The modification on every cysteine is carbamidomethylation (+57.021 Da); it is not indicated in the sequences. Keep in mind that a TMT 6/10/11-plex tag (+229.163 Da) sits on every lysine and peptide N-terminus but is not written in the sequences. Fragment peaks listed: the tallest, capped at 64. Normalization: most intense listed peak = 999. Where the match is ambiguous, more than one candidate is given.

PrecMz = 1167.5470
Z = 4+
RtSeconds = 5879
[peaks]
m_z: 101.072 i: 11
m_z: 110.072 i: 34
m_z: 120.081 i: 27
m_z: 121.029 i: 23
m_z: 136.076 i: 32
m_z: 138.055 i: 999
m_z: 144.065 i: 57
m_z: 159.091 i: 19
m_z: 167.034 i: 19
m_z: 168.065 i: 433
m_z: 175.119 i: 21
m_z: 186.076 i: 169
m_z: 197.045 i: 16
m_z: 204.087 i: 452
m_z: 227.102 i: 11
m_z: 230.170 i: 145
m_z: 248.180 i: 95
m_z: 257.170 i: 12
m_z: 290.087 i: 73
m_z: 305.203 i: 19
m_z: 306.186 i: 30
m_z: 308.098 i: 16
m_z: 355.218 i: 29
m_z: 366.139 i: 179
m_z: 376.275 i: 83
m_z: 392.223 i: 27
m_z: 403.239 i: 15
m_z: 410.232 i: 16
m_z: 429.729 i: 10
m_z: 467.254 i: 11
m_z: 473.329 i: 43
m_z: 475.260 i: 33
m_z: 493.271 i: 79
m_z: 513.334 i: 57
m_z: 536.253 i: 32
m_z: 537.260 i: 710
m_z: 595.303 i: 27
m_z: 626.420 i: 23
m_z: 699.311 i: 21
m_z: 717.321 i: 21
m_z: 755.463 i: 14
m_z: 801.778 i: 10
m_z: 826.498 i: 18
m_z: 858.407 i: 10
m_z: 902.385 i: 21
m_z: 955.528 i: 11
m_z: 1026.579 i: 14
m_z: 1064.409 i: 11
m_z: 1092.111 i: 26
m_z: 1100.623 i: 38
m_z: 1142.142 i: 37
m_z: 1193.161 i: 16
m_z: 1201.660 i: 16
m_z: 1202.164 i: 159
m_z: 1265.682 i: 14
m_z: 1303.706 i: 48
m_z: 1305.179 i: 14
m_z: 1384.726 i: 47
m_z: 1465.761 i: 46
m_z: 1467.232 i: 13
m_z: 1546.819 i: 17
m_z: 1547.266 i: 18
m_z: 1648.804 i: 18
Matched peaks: 110.072 is imm H, 120.081 is imm F, 138.055 is ox HexNAc fragment, 144.065 is ox HexNAc fragment, 168.065 is ox HexNAc-2H2O, 186.076 is ox HexNAc-H2O, 204.087 is ox HexNAc, 230.170 is intact tag, 257.170 is y2++, 305.203 is y3-NH3++, 366.139 is ox HexHexNAc, 376.275 is y1, 513.334 is y2, 626.420 is y3, 755.463 is y4, 801.778 is Y1+++, 826.498 is y5, 955.528 is y6, 1026.579 is y7, 1100.623 is Y0++, 1202.164 is Y1++, 1303.706 is Y2++, 1384.726 is Y3++, 1465.761 is Y4++
Best match: GLGFNLTELAEAEIHK plus an N-glycan near 2467 Da; its composition is open
P(correct): 90%

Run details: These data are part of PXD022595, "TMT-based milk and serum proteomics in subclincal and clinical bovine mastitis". The sample was obtained from Bos taurus. The sample: material: serum. Proteolytic enzyme: trypsin. The mass spectrometer was Q Exactive.